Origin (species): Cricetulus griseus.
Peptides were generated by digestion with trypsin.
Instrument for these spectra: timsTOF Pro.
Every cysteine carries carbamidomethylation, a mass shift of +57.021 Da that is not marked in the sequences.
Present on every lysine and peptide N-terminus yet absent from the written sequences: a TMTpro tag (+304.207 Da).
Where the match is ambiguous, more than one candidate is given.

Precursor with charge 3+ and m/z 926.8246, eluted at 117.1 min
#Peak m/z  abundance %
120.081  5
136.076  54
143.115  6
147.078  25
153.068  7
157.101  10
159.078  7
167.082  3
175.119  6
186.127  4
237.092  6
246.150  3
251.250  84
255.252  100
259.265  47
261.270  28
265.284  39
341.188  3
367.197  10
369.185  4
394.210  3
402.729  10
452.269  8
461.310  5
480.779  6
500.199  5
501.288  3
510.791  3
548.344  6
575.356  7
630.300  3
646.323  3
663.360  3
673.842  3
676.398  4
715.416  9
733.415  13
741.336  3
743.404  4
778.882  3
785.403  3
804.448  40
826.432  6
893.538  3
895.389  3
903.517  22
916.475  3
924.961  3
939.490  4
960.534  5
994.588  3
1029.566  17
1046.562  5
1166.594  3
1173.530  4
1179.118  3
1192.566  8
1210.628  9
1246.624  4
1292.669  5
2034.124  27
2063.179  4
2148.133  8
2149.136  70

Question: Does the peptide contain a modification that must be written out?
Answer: Modifications to report: none.

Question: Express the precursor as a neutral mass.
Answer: 2777.452 Da, found by subtracting 1.00728 from the m/z and multiplying the difference by 3.

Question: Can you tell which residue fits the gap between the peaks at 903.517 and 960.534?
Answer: The spacing of 57.017 matches glycine (G), whose residue mass is 57.021.

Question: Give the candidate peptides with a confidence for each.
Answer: GVNTGAVGSYIYDKDPEGTVQ
Chance of being right: 90%

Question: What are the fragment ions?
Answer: 147.078 = y1, 630.300 = y6, 1292.669 = y9, 461.310 = b2, 575.356 = b3, 676.398 = b4, 733.415 = b5, 804.448 = b6, 903.517 = b7, 960.534 = b8, 1210.628 = b10, 2034.124 = b14, 2149.136 = b15, 715.416 = b5-18, 1029.566 = b9-18, 1179.118 = b17-18^2+, 663.360 = int. DKD, 136.076 = immonium Y